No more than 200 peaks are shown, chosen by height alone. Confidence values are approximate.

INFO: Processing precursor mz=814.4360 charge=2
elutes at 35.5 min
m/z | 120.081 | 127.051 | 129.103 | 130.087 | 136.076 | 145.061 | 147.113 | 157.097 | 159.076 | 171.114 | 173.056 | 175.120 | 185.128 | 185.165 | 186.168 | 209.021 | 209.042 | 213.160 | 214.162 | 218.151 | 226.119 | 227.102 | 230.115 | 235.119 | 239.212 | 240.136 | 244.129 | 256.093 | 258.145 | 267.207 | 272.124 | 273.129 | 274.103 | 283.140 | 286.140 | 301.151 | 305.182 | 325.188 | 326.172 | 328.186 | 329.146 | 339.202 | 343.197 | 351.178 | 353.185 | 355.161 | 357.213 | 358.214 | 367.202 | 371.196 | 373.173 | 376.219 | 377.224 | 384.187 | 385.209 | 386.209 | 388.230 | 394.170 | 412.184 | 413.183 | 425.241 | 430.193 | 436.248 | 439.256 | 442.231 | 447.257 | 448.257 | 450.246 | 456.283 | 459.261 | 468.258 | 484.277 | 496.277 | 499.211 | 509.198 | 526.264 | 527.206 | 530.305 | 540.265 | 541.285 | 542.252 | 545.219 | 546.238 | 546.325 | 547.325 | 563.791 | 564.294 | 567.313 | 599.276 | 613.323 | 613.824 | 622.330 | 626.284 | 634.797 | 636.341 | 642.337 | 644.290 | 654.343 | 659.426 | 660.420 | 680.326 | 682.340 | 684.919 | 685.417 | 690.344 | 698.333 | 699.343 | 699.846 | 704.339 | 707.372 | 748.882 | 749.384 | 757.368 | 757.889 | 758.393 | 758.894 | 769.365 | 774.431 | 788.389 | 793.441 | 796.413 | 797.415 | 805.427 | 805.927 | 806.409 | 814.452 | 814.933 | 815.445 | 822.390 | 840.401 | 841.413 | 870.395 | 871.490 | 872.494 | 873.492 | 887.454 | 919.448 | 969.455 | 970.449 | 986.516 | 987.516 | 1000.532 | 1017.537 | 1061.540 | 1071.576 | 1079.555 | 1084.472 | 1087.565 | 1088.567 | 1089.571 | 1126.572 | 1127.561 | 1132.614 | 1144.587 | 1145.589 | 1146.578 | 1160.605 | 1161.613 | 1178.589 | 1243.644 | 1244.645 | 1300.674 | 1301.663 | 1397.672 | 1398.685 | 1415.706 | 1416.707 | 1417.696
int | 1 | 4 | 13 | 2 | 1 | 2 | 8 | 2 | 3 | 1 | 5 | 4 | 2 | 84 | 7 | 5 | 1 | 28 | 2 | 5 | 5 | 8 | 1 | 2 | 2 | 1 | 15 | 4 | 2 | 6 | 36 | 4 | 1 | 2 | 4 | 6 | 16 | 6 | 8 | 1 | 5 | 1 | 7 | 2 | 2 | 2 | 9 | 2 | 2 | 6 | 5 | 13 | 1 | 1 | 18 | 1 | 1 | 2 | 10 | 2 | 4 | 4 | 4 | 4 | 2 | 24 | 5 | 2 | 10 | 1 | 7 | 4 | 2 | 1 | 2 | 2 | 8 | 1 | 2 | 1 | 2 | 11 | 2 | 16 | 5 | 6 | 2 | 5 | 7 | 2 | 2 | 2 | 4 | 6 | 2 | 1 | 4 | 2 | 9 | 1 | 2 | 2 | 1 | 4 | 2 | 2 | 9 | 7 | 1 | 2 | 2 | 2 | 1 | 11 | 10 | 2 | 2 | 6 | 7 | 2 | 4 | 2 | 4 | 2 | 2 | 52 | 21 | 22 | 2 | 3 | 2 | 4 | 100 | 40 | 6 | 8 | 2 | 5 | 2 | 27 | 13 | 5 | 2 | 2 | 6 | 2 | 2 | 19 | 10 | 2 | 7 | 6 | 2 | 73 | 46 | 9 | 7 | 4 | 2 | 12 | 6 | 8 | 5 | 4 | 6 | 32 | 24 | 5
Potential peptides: {"IVN(deam)GVGTDPDIVAASAK": 0.99}
PTMs: deamidation on N3
Monoisotopic mass: 1626.8465 Da
Error: +6.7 ppm
Intensity explained: 69%
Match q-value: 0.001
Measured neutral mass: 1626.857 Da
Fragment ions: 871.49 y9, 185.17 a2, 1144.59 y12, 1145.59 y12 iso1, 872.49 y9 iso1, 272.12 int VN(deam)G, 1415.71 y15, 213.16 b2, 986.52 y10, 447.26 y5, 1416.71 y15 iso1, 1087.57 y11, 385.21 b4, 546.33 y6, 305.18 y3, 129.10 y1-18, 376.22 y4, 987.52 y10 iso1, 1243.64 y13, 757.89 y16^2, 1088.57 y11 iso1, 758.39 y16^2 iso1, 456.28 a5, 357.21 a4, 699.34 y15-18^2, 1300.67 y14, 326.17 int PDI, 147.11 y1, 186.17 a2 iso1, 1126.57 y12-18, 699.85 y15-18^2 iso1, 1244.65 y13 iso1, 301.15 int AASA, 371.20 int VN(deam)GV, 873.49 y9 iso2, 563.79 y12-18^2, 1127.56 y12-17, 1398.69 y15-17, 774.43 y8, 173.06 int N(deam)G, 567.31 int PDIVAA, 329.15 int N(deam)GVG, 547.33 y6 iso1, 373.17 int VGTD, 448.26 y5 iso1, 969.46 b10, 218.15 y2, 805.43 precursor-18^2, 436.25 y9^2, 425.24 int PDIV, 273.13 int VN(deam)G iso1, 484.28 b5, 256.09 int GTD-18, 159.08 int GT, 564.29 y12-18^2 iso1, 749.38 y16-18^2 iso1, 613.82 y13-18^2 iso1, 496.28 int PDIVA, 130.09 y1-17, 758.89 y16^2 iso2, 157.10 int GV, 805.93 precursor-18^2 iso1, 748.88 y16-18^2, 145.06 int N(deam)G-28, 622.33 y13^2, 214.16 b2 iso1, 367.20 b4-18, 1089.57 y11 iso2, 613.32 y13-18^2, 258.15 int VGT, 358.21 a4 iso1, 757.37 b8, 230.12 int AAS, 377.22 y4 iso1, 171.11 int VA, 328.19 b3, 240.14 int VGT-18, 274.10 int GTD, 386.21 b4 iso1

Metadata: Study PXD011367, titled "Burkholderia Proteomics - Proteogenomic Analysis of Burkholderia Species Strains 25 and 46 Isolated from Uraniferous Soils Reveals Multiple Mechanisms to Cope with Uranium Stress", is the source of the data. Derived from Burkholderia sp. H5.7(2011). Sample conditions: strain: SRS-46; genome: SAMN08567954; material: cells; treatment: untreated (no uranium); dose: 0 µM uranium; time: 1 day; medium: 4 M medium with 0.04% yeast extract. Digestion: trypsin. Acquisition was done on Q Exactive.